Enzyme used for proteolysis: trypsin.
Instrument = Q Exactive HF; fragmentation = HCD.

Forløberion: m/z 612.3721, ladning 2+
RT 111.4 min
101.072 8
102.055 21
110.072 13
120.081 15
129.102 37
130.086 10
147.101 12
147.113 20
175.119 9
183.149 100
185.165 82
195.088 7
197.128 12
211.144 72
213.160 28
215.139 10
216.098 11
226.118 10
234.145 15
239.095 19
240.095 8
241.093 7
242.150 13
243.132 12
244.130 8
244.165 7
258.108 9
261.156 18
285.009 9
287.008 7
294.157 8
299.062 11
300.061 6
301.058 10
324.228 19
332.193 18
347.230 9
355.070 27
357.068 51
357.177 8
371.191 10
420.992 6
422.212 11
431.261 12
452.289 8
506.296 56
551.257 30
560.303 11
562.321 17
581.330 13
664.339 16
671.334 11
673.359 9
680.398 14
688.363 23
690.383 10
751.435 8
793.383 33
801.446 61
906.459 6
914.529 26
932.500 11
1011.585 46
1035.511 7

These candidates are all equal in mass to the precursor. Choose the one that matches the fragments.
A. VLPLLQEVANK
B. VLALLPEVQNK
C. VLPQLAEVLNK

A: VLPLLQEVANK. A count of matched b and y ions gives 11 for A, 5 for B and 7 for C.

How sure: 99%
Explained peaks:
mz,ion
185.17,a2
801.45,y7
506.30,y9^2+
1011.59,y9
129.10,y1-H2O
213.16,b2
914.53,y8
688.36,y6
102.06,Imm-E
147.11,y1
324.23,internal LPL
332.19,y3
261.16,y2
680.40,internal PLLQEV
581.33,internal PLLQE
431.26,y4
671.33,y6-NH3
560.30,y5
130.09,y1-NH3
371.19,internal LQE
244.13,y2-NH3
452.29,internal PLLQ
357.18,internal QEV
101.07,Imm-Q